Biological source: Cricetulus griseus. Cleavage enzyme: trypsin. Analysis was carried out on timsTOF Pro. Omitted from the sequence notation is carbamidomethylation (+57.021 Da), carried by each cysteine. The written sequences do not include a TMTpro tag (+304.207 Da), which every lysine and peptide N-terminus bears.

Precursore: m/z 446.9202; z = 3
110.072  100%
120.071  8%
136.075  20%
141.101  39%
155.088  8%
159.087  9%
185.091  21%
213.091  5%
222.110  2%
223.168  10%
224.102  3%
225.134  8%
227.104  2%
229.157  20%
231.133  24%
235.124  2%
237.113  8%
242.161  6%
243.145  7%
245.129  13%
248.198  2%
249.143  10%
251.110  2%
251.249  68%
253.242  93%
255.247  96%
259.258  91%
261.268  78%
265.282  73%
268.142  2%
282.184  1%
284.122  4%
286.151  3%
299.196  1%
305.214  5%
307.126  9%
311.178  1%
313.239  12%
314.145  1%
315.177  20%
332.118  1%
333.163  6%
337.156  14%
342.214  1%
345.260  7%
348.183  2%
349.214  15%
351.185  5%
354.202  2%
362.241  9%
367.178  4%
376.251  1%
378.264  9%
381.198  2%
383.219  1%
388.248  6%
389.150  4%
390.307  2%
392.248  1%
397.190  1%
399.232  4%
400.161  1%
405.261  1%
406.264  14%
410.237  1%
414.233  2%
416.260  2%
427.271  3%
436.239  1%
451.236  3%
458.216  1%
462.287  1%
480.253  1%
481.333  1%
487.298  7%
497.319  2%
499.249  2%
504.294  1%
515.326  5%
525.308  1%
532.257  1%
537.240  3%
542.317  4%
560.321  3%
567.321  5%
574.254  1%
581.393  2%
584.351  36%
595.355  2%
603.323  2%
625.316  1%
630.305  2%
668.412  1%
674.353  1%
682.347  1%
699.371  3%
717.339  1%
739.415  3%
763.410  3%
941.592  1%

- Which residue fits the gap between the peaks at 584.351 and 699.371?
  Between the peaks lies a gap of 115.020, matching aspartate (D), for which the residue mass is 115.027.

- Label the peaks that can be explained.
  immonium H 110.072 | y(2)-NH3 286.151 | intact tag 305.214 | a(1) 378.264 | y(3)-NH3 399.232 | b(1) 406.264 | y(3) 416.260 | y(4) 487.298 | a(2) 515.326 | b(2)-H2O 525.308 | y(5)-NH3 567.321 | y(5) 584.351 | y(6)-NH3 682.347 | y(6) 699.371

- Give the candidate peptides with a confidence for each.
  THPDPALQR - 0.98

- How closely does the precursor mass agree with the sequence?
  Calculated m/z 446.9198 implies an error of +0.8 ppm.

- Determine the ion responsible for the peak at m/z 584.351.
  You are looking at y(5) at m/z 584.351, which corresponds to the last 5 residues (PALQR), charge 1+.

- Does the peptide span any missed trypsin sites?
  No missed sites.

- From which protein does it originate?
  Bifunctional polynucleotide phosphatase/kinase (Pnkp, G3I715), residues 506 to 514 (other genes whose proteins hold it: 2).